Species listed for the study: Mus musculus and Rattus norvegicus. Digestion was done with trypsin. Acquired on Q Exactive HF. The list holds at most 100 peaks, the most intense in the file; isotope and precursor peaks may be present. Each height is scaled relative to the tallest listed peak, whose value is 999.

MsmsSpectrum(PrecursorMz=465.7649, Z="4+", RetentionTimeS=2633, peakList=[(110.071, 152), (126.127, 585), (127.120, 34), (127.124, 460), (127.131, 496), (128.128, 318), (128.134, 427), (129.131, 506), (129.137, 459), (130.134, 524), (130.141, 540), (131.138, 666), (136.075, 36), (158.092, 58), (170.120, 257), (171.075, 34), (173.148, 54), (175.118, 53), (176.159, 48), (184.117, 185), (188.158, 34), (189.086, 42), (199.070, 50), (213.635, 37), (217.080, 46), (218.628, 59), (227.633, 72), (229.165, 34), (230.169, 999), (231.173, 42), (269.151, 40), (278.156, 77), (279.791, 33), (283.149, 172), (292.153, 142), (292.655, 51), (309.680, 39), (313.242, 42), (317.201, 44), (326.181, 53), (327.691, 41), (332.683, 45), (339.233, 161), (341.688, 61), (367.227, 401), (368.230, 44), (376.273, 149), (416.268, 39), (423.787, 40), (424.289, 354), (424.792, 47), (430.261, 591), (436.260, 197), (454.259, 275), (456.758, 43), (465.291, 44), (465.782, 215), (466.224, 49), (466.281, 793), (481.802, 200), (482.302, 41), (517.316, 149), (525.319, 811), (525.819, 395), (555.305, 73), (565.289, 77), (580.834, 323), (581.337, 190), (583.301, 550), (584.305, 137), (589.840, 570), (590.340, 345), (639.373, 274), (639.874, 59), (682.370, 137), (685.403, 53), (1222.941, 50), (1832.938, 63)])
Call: (tmt)-HSEVESDNK(tmt)K(tmt) [0.99]
Formula: C71[13C]12H137N18[15N]3O26
Calculated monoisotopic mass: 1859.0357 Da
Precursor mass error: -2.8 ppm
Protein: Cell growth-regulating nucleolar protein (Lyar, Q6AYK5)
Location: 282-291
Taxon: Rattus norvegicus
Order not shown by the fragments: N8-K9
Fragment matches: {"110.071": "imm(H)", "126.127": "tag reporter", "127.120": "tag reporter", "127.124": "tag reporter", "127.131": "tag reporter", "128.128": "tag reporter", "128.134": "tag reporter", "129.131": "tag reporter", "129.137": "tag reporter", "130.134": "tag reporter", "130.141": "tag reporter", "131.138": "tag reporter", "184.117": "b1++", "189.086": "int SE-CO", "199.070": "int SE-H2O", "217.080": "int SE", "218.628": "b2-H2O++", "227.633": "b2++", "230.169": "whole tag", "231.173": "whole tag 13C", "283.149": "b3-H2O++", "292.153": "b3++", "292.655": "b3++ 13C", "332.683": "b4-H2O++", "339.233": "a1", "341.688": "b4++", "367.227": "b1", "368.230": "b1 13C", "376.273": "y1", "424.289": "y3++", "424.792": "y3++ 13C", "454.259": "b2", "481.802": "y4++", "482.302": "y4++ 13C", "525.319": "y5++", "525.819": "y5++ 13C", "555.305": "a3", "565.289": "b3-H2O", "580.834": "y6-H2O++", "581.337": "y6-H2O++ 13C", "583.301": "b3", "584.305": "b3 13C", "589.840": "y6++", "590.340": "y6++ 13C", "639.373": "y7++", "639.874": "y7++ 13C", "682.370": "b4"}